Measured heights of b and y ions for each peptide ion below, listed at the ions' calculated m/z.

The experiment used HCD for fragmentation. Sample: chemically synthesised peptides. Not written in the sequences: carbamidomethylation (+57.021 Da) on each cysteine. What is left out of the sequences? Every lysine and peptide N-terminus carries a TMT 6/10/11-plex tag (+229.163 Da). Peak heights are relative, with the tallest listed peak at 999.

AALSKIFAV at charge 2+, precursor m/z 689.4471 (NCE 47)
118.086 20 y1
189.123 20 y2
301.207 769 b1
372.244 999 b2
465.313 390 b5²⁺
485.328 589 b3
521.855 100 b6²⁺
572.361 390 b4
595.389 50 b7²⁺
806.534 30 y5
893.566 50 y6
1006.650 30 y7
1077.687 30 y8

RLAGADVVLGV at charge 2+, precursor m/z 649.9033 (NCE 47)
118.086 60 y1
175.108 110 y2
288.192 10 y3
349.729 30 b5²⁺
386.271 70 b1
407.243 999 b6²⁺
456.777 70 b7²⁺
506.311 20 b8²⁺
627.414 20 b4
698.451 30 b5
813.478 370 b6
912.546 50 b7
913.535 70 y10